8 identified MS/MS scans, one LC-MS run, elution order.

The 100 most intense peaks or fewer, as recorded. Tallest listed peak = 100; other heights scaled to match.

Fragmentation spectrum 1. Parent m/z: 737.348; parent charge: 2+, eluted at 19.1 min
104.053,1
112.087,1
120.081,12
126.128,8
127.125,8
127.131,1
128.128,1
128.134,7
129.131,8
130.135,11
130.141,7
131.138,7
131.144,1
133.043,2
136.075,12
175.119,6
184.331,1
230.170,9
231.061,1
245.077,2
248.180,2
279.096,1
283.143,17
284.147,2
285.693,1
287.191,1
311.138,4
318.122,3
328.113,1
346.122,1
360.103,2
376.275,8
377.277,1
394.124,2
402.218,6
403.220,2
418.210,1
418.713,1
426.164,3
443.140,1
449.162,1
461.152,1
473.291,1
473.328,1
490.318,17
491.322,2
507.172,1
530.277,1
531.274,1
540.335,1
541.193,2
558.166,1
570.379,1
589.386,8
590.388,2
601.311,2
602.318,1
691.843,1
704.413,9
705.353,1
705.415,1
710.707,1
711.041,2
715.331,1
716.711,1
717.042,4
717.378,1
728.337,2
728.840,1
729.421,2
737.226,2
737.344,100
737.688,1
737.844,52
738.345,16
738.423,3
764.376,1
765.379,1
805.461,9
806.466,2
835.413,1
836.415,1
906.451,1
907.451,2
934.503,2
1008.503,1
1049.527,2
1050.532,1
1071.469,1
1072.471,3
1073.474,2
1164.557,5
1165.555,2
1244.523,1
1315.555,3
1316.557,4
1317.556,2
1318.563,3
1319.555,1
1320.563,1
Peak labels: M immonium (104.053) | R-NH3 immonium (112.087) | reporter (126.128) | reporter (127.125) | reporter (127.131) | reporter (128.128) | reporter (128.134) | reporter (129.131) | reporter (130.135) | reporter (130.141) | reporter (131.138) | reporter (131.144) | C(cam) immonium (133.043) | Y immonium (136.075) | y1 (175.119) | cleaved tag (230.170) | b1 (287.191) | y2-NH3 (318.122) | b2 (402.218) | b2 isotope (403.220) | y3-NH3 (449.162) | b4 (530.277) | b5 (601.311) | b5 isotope (602.318) | p-NH3 2+ (728.337) | p-NH3 2+ isotope (728.840) | b6 (764.376) | b6 isotope (765.379) | b7 (835.413) | b7 isotope (836.415) | b8 (906.451) | b8 isotope (907.451) | y10 (1071.469) | y10 isotope (1072.471) | y10 2nd isotope (1073.474)
Peptide matches:
1. [TMT6plex]-GDGAAYAATMC[Carbamidomethyl]R at M+1: 95%
Modifications: a TMT 6/10/11-plex tag on the N-terminus and carbamidomethylation on C11; Order not fixed by the main ion series: G3-A4, T9-C11

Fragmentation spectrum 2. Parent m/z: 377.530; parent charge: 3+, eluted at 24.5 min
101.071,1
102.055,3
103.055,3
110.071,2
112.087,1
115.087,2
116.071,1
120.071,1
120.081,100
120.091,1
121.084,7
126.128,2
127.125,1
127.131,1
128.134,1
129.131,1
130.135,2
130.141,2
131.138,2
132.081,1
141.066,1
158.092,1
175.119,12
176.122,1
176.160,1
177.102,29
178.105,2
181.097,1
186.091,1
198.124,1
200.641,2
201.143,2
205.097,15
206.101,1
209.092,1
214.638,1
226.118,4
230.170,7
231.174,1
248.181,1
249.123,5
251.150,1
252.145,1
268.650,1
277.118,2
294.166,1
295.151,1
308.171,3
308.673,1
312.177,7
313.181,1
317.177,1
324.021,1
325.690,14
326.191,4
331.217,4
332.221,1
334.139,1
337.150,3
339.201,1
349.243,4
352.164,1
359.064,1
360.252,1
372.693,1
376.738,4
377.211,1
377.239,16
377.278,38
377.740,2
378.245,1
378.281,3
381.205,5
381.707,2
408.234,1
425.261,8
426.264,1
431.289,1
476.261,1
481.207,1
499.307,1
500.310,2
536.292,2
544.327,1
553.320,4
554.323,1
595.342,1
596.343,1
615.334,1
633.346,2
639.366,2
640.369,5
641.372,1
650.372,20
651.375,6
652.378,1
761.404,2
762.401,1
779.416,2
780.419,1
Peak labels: Q immonium (101.071) | E immonium (102.055) | H immonium (110.071) | R-NH3 immonium (112.087) | F immonium (120.081) | F immonium isotope (121.084) | reporter (126.128) | reporter (127.125) | reporter (127.131) | reporter (128.134) | reporter (129.131) | reporter (130.135) | reporter (130.141) | reporter (131.138) | y1-NH3 (158.092) | y1 (175.119) | y1 isotope (176.122) | a2 (177.102) | a2 isotope (178.105) | int(PQ-CO) (198.124) | b2 (205.097) | b2 isotope (206.101) | int(PQ) (226.118) | int(FE-CO) (249.123) | int(LH) (251.150) | y4-NH3 2+ (268.650) | int(FE) (277.118) | y2-H2O (294.166) | y2-NH3 (295.151) | y2 (312.177) | y2 isotope (313.181) | y5-NH3 2+ (317.177) | y5 2+ (325.690) | y5 2+ isotope (326.191) | int(GFE) (334.139) | int(PQL) (339.201) | b3 (352.164) | y6-H2O 2+ (381.205) | y6-H2O 2+ isotope (381.707) | y3-NH3 (408.234) | y3 (425.261) | y3 isotope (426.264) | int(PQLH) (476.261) | b4 (481.207) | y4-NH3 (536.292) | y4 (553.320) | y4 isotope (554.323) | y5-NH3 (633.346) | y5 (650.372) | y5 isotope (651.375) | y5 2nd isotope (652.378) | y6-H2O (761.404) | y6-H2O isotope (762.401) | y6 (779.416) | y6 isotope (780.419)
Peptide matches:
1. FGFEPQLHR: 99%
Modifications: none; Order not fixed by the main ion series: F1-G2

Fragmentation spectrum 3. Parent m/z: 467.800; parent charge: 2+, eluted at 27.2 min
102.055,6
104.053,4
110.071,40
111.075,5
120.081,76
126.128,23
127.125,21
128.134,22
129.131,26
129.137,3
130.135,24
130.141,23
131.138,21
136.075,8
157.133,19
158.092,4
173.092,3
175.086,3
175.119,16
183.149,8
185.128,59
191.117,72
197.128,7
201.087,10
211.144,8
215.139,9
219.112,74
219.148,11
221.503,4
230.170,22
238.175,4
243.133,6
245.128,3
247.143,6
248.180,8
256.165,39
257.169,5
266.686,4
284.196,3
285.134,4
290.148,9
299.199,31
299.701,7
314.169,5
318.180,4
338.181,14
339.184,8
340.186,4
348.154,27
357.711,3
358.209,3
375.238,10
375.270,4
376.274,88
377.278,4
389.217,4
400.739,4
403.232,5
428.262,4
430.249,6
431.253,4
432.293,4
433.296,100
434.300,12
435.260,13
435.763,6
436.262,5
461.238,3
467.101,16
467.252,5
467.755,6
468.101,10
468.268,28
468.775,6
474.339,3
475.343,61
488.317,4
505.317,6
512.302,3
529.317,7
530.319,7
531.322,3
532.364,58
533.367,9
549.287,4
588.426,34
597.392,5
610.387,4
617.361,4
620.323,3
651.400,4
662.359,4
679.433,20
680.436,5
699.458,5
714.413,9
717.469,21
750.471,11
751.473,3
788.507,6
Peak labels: F immonium (120.081) | reporter (126.128) | reporter (127.125) | reporter (128.134) | reporter (129.131) | reporter (129.137) | reporter (130.135) | reporter (130.141) | reporter (131.138) | a2 (157.133) | b2 (185.128) | cleaved tag (230.170) | b3 (256.165) | b3 isotope (257.169) | int(AAF) (290.148) | int(AFV) (318.180) | a4 (375.238) | y1 (376.274) | y1 isotope (377.278) | int(AAFV) (389.217) | b4 (403.232) | y2 (433.296) | y2 isotope (434.300) | y3 (532.364) | y3 isotope (533.367) | y4 (679.433) | y4 isotope (680.436) | y5 (750.471) | y5 isotope (751.473)
Peptide matches:
1. LAAFVGK[TMT6plex]: 99%
Modifications: a TMT 6/10/11-plex tag on K7; Order not fixed by the main ion series: L1-A2

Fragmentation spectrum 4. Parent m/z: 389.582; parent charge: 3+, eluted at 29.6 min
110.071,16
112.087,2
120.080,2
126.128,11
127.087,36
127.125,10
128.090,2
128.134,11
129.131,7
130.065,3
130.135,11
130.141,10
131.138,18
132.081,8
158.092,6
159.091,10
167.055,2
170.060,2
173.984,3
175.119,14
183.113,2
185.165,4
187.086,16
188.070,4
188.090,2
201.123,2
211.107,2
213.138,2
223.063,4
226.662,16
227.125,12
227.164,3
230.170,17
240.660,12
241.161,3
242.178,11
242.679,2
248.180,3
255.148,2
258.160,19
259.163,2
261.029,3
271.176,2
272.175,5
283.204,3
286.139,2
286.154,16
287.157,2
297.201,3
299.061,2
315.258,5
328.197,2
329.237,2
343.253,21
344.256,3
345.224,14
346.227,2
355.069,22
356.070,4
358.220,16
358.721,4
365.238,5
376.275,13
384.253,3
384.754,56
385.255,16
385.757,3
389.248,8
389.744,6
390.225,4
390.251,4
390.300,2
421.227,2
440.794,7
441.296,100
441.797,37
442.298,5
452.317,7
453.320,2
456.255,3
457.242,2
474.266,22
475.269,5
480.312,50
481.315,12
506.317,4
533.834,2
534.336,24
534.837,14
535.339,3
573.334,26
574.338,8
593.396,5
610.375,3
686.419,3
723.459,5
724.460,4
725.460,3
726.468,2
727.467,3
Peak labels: H immonium (110.071) | R-NH3 immonium (112.087) | reporter (126.128) | reporter (127.125) | reporter (128.134) | reporter (129.131) | reporter (130.135) | reporter (130.141) | reporter (131.138) | y1-NH3 (158.092) | y1 (175.119) | cleaved tag (230.170) | b2 2+ (240.660) | b2 2+ isotope (241.161) | y2-NH3 (271.176) | int(VEG) (286.139) | b3 2+ (297.201) | a1 (315.258) | y3-NH3 (328.197) | b1 (343.253) | b1 isotope (344.256) | y3 (345.224) | y3 isotope (346.227) | p 3+ (389.248) | a2 (452.317) | a2 isotope (453.320) | y4-H2O (456.255) | y4-NH3 (457.242) | y4 (474.266) | y4 isotope (475.269) | b2 (480.312) | b2 isotope (481.315) | y5 (573.334) | y5 isotope (574.338) | b3 (593.396) | y6 (686.419)
Peptide matches:
1. [TMT6plex]-LHIVEGLR at M+1: 99%
Modifications: a TMT 6/10/11-plex tag on the N-terminus; Order not fixed by the main ion series: G6-L7

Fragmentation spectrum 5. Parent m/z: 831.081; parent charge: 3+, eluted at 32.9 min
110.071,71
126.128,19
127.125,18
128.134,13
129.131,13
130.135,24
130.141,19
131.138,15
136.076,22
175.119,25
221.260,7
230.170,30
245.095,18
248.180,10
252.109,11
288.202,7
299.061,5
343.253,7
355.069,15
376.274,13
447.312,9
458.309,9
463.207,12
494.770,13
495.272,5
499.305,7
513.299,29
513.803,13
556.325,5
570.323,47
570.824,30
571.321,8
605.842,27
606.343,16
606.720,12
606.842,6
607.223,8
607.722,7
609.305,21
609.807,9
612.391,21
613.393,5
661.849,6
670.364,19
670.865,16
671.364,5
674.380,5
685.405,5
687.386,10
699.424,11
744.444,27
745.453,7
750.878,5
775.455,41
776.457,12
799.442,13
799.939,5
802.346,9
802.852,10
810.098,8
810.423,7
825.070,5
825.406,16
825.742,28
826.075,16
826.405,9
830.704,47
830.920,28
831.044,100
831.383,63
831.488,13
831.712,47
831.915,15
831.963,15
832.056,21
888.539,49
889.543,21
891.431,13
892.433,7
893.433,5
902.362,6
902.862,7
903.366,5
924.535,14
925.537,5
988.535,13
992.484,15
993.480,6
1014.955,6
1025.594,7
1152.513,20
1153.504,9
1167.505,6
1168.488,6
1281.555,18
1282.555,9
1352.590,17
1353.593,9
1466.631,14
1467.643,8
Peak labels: H immonium (110.071) | reporter (126.128) | reporter (127.125) | reporter (128.134) | reporter (129.131) | reporter (130.135) | reporter (130.141) | reporter (131.138) | Y immonium (136.076) | y1 (175.119) | cleaved tag (230.170) | int(HN) (252.109) | y2 (288.202) | y4 (458.309) | b7 2+ (513.299) | b7 2+ isotope (513.803) | b8 2+ (570.323) | b8 2+ isotope (570.824) | b8 2+ 2nd isotope (571.321) | b9 2+ (605.842) | b9 2+ isotope (606.343) | b9 2+ 2nd isotope (606.842) | b4 (612.391) | b4 isotope (613.393) | b10-NH3 2+ (661.849) | b10 2+ (670.364) | b10 2+ isotope (670.865) | b10 2+ 2nd isotope (671.364) | y6 (674.380) | b5 (775.455) | b5 isotope (776.457) | y14 2+ (802.346) | y14 2+ isotope (802.852) | p-H2O 3+ (825.070) | p-NH3 3+ (825.406) | p-NH3 3+ isotope (825.742) | p-NH3 3+ 2nd isotope (826.075) | p-NH3 3+ 3rd isotope (826.405) | b6 (888.539) | b6 isotope (889.543) | y8 (891.431) | y8 isotope (892.433) | y8 2nd isotope (893.433) | y9 (992.484) | y9 isotope (993.480) | b7 (1025.594) | y10 (1152.513) | y11 (1281.555) | y11 isotope (1282.555) | y12 (1352.590) | y12 isotope (1353.593) | y13 (1466.631) | y13 isotope (1467.643)
Peptide matches:
1. [TMT6plex]-PSVVYLHNAEC[Carbamidomethyl]TGC[Carbamidomethyl]SEAVLR: 99%
Modifications: a TMT 6/10/11-plex tag on the N-terminus, carbamidomethylation on C11 and carbamidomethylation on C14; Order not fixed by the main ion series: P1-V4, G13-C14, S15-E16, A17-V18

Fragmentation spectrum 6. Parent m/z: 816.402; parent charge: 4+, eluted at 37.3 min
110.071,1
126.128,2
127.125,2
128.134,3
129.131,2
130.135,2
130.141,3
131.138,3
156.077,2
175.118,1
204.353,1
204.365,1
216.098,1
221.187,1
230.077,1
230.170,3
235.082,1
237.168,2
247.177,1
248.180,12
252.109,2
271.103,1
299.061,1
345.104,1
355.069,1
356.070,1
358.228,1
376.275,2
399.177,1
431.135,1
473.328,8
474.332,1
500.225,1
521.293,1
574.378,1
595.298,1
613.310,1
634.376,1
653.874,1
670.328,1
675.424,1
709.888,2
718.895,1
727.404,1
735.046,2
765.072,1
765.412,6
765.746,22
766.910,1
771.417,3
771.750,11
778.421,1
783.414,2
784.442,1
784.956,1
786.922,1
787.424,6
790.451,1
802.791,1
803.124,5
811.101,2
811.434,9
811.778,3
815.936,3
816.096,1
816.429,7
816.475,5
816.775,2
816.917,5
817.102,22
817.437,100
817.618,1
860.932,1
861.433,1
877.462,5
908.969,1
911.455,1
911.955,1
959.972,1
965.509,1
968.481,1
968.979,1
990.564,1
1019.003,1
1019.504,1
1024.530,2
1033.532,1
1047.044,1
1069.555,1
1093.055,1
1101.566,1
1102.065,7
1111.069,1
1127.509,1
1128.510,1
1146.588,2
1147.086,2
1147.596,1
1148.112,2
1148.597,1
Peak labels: H immonium (110.071) | reporter (126.128) | reporter (127.125) | reporter (128.134) | reporter (129.131) | reporter (130.135) | reporter (130.141) | reporter (131.138) | cleaved tag (230.170) | b2-NH3 (235.082) | y2 2+ (237.168) | b2 (252.109) | int(NDD) (345.104) | y1 (376.275) | b3 (399.177) | y2 (473.328) | y2 isotope (474.332) | b4 (500.225) | y3 (574.378) | b5-H2O (595.298) | b5 (613.310) | b6 (670.328) | y4 (675.424) | b7 (783.414) | y5 (790.451) | y13 2+ (860.932) | y13 2+ isotope (861.433) | y14 2+ (911.455) | y14 2+ isotope (911.955) | y15-NH3 2+ (959.972) | y15 2+ (968.481) | y15 2+ isotope (968.979) | y7 (990.564) | y16 2+ (1019.003) | y16 2+ isotope (1019.504) | b10 (1127.509) | b10 isotope (1128.510)
Peptide matches:
1. NHFTIGINDDVTNTSLDYDHSLDTTPK[TMT6plex]: 99%
Modifications: a TMT 6/10/11-plex tag on K27; Order not fixed by the main ion series: N1-H2, N8-D10, S15-H20, S21-L22

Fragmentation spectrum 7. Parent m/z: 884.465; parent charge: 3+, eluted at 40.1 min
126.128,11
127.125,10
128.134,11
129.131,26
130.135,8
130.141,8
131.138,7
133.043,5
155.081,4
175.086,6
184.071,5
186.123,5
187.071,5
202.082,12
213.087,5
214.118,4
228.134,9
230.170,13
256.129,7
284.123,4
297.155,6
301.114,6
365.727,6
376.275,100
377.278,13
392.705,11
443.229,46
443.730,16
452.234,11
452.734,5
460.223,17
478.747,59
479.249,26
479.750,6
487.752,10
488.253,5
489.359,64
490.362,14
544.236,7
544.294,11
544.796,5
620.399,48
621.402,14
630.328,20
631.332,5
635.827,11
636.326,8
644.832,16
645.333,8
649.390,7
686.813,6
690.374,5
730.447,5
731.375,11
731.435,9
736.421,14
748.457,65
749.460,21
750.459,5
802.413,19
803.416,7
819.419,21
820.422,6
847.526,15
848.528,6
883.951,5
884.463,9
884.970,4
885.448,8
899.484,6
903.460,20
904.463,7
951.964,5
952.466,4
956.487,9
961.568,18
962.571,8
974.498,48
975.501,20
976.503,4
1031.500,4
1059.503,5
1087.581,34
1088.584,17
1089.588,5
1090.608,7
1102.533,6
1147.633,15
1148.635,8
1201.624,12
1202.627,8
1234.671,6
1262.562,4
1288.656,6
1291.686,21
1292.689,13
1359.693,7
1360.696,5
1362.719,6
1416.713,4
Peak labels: reporter (126.128) | reporter (127.125) | reporter (128.134) | reporter (129.131) | reporter (130.135) | reporter (130.141) | reporter (131.138) | int(NS-H2O) (184.071) | int(NV-CO) (186.123) | int(GE) (187.071) | int(NS) (202.082) | int(NV) (214.118) | int(IN) (228.134) | cleaved tag (230.170) | int(GEN) (301.114) | y1 (376.275) | y1 isotope (377.278) | b2 (460.223) | y2 (489.359) | y2 isotope (490.362) | y3 (620.399) | y3 isotope (621.402) | b4 (630.328) | b4 isotope (631.332) | y4-H2O (730.447) | b5 (731.375) | y4-NH3 (731.435) | y4 (748.457) | y4 isotope (749.460) | y4 2nd isotope (750.459) | b6 (802.413) | b6 isotope (803.416) | y5 (847.526) | y5 isotope (848.528) | b7 (903.460) | b7 isotope (904.463) | b8-H2O (956.487) | y6 (961.568) | y6 isotope (962.571) | b8 (974.498) | b8 isotope (975.501) | b8 2nd isotope (976.503) | b9 (1087.581) | b9 isotope (1088.584) | b9 2nd isotope (1089.588) | y7 (1090.608) | y8 (1147.633) | y8 isotope (1148.635) | b10 (1201.624) | b10 isotope (1202.627) | y9 (1234.671) | b11 (1288.656) | y10 (1291.686) | y10 isotope (1292.689) | b12 (1359.693) | b12 isotope (1360.696) | y11 (1362.719) | b13 (1416.713)
Peptide matches:
1. [TMT6plex]-DN[Deamidated]GITATAINSAGSGENVQMLK[TMT6plex] at M+1: 90%
Modifications: a TMT 6/10/11-plex tag on the N-terminus, deamidation on N2 and a TMT 6/10/11-plex tag on K22; Order not fixed by the main ion series: D1-N2, G3-I4

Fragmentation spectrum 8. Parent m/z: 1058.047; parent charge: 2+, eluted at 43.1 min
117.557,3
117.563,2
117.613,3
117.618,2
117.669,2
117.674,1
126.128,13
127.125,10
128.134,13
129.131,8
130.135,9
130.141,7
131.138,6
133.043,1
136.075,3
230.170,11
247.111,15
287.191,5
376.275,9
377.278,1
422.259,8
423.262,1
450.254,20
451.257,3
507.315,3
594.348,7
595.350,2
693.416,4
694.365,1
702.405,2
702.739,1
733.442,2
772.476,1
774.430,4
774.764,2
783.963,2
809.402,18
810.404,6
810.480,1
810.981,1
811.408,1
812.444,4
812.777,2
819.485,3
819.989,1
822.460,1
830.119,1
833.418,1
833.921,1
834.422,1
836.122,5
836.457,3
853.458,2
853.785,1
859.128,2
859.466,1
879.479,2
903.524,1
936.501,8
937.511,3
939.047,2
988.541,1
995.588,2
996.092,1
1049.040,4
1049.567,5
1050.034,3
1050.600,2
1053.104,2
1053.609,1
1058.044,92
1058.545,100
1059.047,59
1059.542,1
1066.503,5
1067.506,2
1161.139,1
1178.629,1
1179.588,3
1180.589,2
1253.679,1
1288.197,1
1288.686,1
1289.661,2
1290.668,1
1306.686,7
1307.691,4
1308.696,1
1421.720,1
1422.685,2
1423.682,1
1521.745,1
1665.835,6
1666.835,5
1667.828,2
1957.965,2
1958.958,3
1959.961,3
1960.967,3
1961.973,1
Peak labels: reporter (126.128) | reporter (127.125) | reporter (128.134) | reporter (129.131) | reporter (130.135) | reporter (130.141) | reporter (131.138) | Y immonium (136.075) | cleaved tag (230.170) | b1 (287.191) | y1 (376.275) | y1 isotope (377.278) | a2 (422.259) | a2 isotope (423.262) | b2 (450.254) | b2 isotope (451.257) | y2 (507.315) | y3 (594.348) | y3 isotope (595.350) | y4 (693.416) | b5 (809.402) | b5 isotope (810.404) | b5 2nd isotope (811.408) | y5 (822.460) | y13 2+ (833.418) | y13 2+ isotope (833.921) | y13 2+ 2nd isotope (834.422) | y6 (879.479) | y7 (936.501) | y7 isotope (937.511) | p-H2O 2+ (1049.040) | p 2+ (1058.044) | p 2+ isotope (1058.545) | p 2+ 2nd isotope (1059.047) | p 2+ 3rd isotope (1059.542) | b7 (1066.503) | b7 isotope (1067.506) | y9 (1178.629) | b8 (1179.588) | b8 isotope (1180.589) | y10-NH3 (1289.661) | y10-NH3 isotope (1290.668) | y10 (1306.686) | y10 isotope (1307.691) | y10 2nd isotope (1308.696) | y11 (1421.720) | b11 (1422.685) | b11 isotope (1423.682) | b12 (1521.745) | y13 (1665.835) | y13 isotope (1666.835) | y13 2nd isotope (1667.828)
Peptide matches:
1. [TMT6plex]-GYPFDQEIGGEVSMK[TMT6plex]: 99%
Modifications: a TMT 6/10/11-plex tag on the N-terminus and a TMT 6/10/11-plex tag on K15; Order not fixed by the main ion series: P3-F4

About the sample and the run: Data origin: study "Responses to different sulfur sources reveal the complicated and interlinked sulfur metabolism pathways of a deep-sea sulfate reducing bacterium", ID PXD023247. organism=Oceanidesulfovibrio marinus. Digestion was done with trypsin. Fragmentation by HCD; spectra measured on Q Exactive Plus.